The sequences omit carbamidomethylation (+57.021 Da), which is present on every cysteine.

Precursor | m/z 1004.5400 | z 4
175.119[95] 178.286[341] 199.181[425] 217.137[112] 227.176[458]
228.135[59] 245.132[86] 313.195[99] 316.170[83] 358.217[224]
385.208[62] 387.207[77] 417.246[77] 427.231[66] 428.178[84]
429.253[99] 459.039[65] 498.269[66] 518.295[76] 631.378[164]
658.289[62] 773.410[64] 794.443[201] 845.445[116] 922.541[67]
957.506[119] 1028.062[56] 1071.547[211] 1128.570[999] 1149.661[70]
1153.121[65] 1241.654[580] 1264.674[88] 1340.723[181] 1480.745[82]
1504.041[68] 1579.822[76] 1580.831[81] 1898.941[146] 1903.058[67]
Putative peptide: LLMLAAQNILNPKDGKPVVTPSQDMVLGNYYLTLER
Conf.: possible, 45%
Runners-up: ILMLAAQNILNPKDGKPVVTPSQDMVLGNYYLTLER (possible, 45%)
The sequence fits with Ile and with Leu.
Marked peaks (first sequence):
175.119[95](y1) 178.286[341](none) 199.181[425](a2) 217.137[112](LM-CO internal) 227.176[458](b2)
228.135[59](NI internal) 245.132[86](LM internal) 313.195[99](none) 316.170[83](MLA internal) 358.217[224](b3)
385.208[62](VTPS internal) 387.207[77](MLAA internal) 417.246[77](y3) 427.231[66](AQNI internal) 428.178[84](PSQD internal)
429.253[99](LMLA internal) 459.039[65](none) 498.269[66](none) 518.295[76](y4) 631.378[164](y5)
658.289[62](PSQDMV internal) 773.410[64](none) 794.443[201](y6) 845.445[116](none) 922.541[67](none)
957.506[119](y7) 1028.062[56](none) 1071.547[211](y8) 1128.570[999](y9) 1149.661[70](none)
1153.121[65](none) 1241.654[580](y10) 1264.674[88](none) 1340.723[181](y11) 1480.745[82](none)
1504.041[68](none) 1579.822[76](none) 1580.831[81](y28 2+) 1898.941[146](y16) 1903.058[67](none)

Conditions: Crosslinking mass spectrometry was used to probe how binding of the delta subunit and HelD reshapes Bacillus subtilis RNA polymerase. RNAP purified from a helD/rpoE deletion strain was assembled alone, with delta, with HelD, or with both. Each complex was crosslinked with sulfo-SDA and analysed unfractionated and as size-exclusion fractions enriched for crosslinked peptides. Sample conditions: organism: Bacillus subtilis; material: purified RNA polymerase complex; genotype: RNAP from helD and rpoE (delta) deletion strain; treatment: delta and HelD added; extract: unfractionated digest (10%). The peptides result from digestion with trypsin. Source instrument: Orbitrap Fusion Lumos.